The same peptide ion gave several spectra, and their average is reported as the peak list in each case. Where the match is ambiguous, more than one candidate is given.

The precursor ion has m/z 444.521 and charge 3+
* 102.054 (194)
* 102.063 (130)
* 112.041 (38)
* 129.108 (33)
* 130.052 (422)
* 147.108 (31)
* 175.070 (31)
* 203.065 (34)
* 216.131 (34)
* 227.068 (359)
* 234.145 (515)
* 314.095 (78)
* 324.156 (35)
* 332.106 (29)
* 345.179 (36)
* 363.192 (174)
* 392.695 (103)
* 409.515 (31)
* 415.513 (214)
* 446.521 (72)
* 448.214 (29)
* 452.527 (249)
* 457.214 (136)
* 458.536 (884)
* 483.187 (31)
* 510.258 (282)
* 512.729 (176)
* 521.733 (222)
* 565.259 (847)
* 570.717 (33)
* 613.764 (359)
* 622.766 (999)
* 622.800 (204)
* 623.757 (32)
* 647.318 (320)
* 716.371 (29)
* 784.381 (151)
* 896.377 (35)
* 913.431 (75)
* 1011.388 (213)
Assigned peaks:
m/z 147.11: y1 +K
m/z 234.15: y2 +S
m/z 363.19: y3 +E
m/z 510.26: y4 +F
m/z 647.32: y5 +H
m/z 324.16: y5++
m/z 784.38: y6 +H
m/z 392.70: y6++
m/z 913.43: y7 +E
m/z 457.21: y7++
m/z 521.73: y8++ +E
m/z 565.26: y9++ +S
m/z 622.77: y10++ +D
m/z 415.51: y10+++
m/z 203.07: b2 +SD
m/z 216.13: y2-H2O
m/z 345.18: y3-H2O
m/z 896.38: y7-NH3
m/z 448.21: y7-H2O++
m/z 512.73: y8-H2O++
m/z 613.76: y10-H2O++
m/z 175.07: a2
m/z 314.10: int DSE-H2O
m/z 332.11: int DSE
m/z 483.19: int SEEH
m/z 102.05: imm(E)
First choice: SDSEEHHFESK [99%]
Mods: none
Calculated monoisotopic mass: 1330.5426 Da
From protein: Eukaryotic translation initiation factor 5A (TIF5A, P80639)
Position in protein: 2-12
Protein's organism: Zea mays
Stretches of unproven order: none

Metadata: Organism: Zea mays. Fragmentation method: CID.